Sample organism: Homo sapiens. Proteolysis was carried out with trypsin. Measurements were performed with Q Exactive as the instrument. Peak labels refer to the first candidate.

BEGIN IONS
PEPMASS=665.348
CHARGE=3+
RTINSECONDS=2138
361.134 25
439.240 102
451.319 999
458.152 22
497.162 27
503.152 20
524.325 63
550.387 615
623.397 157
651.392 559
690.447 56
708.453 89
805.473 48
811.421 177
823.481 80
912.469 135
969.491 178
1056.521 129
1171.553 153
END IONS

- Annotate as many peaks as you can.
  451.319 → y(1)
550.387 → y(2)
708.453 → y(4)
823.481 → y(5)
439.240 → b(4)
651.392 → b(6)
811.421 → b(7)
912.469 → b(8)
969.491 → b(9)
1056.521 → b(10)
1171.553 → b(11)
690.447 → y(4)-H2O
805.473 → y(5)-H2O
623.397 → a(6)
361.134 → internal TGSD

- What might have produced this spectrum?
  RGPQLVC(cam)TGSDDGTVK(tmtpro)
Confidence: confident

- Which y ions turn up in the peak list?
  y1, y2, y4 and y5.

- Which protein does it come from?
  U5 small nuclear ribonucleoprotein 40 kDa protein (SNRNP40, Q96DI7), residues 162 to 177.

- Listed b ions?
  b4, b6, b7, b8, b9, b10 and b11.

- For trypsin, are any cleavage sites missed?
  1 altogether: after R1.